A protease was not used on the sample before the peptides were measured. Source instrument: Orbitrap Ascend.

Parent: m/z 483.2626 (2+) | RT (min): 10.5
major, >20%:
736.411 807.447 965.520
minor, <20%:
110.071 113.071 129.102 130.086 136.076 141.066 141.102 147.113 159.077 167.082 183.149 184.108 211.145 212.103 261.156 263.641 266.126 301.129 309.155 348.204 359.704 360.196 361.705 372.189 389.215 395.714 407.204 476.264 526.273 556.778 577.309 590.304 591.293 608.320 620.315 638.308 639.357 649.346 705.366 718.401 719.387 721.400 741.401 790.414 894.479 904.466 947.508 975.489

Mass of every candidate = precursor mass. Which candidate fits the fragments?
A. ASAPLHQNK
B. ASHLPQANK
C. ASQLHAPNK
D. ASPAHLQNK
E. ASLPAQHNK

ASAPLHQNK (A).

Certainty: firm
Ion assignments: Imm-H 110.071 | y1-H2O 129.102 | y1-NH3 130.086 | b2-H2O 141.066 | y1 147.113 | b2 159.077 | PL-CO internal 183.149 | PL internal 211.145 | b3-H2O 212.103 | y2 261.156 | y4++ 263.641 | HQ internal 266.126 | b4-H2O 309.155 | PLH internal 348.204 | y6-NH3++ 360.196 | y3-NH3 372.189 | y3 389.215 | y7-NH3++ 395.714 | PLHQ internal 476.264 | y4 526.273 | b6 577.309 | PLHQN internal 590.304 | y5 639.357 | b7 705.366 | y6-NH3 719.387 | y6 736.411 | y7-NH3 790.414 | y7 807.447 | y8 894.479 | p 965.520